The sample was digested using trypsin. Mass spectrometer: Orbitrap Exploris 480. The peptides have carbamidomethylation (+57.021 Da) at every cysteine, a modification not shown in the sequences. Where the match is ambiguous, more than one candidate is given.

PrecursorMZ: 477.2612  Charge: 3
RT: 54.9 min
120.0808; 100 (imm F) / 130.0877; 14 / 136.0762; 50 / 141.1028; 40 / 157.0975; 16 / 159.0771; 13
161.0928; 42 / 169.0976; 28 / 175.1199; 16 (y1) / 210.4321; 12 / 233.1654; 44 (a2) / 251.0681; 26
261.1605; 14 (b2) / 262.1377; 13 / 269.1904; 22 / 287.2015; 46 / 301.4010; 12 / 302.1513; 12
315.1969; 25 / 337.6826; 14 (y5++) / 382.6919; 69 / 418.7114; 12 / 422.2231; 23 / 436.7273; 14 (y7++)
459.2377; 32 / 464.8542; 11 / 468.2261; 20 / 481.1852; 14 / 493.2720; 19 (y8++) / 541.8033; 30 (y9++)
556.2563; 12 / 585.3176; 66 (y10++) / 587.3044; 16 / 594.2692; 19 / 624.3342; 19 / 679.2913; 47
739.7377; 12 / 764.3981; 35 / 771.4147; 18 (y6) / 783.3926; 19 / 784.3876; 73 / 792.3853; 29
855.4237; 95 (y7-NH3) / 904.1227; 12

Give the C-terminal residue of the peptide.
Arginine, i.e. R.

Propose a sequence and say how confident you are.
FLSPITPDDLRR - strong

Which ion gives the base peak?
The m/z 120.0808 peak is imm F, meaning the immonium ion of phenylalanine.

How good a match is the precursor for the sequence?
Error in ppm: -7.5 (calculated m/z 477.2648).

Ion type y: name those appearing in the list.
y1, y5, y6, y7, y8, y9 and y10.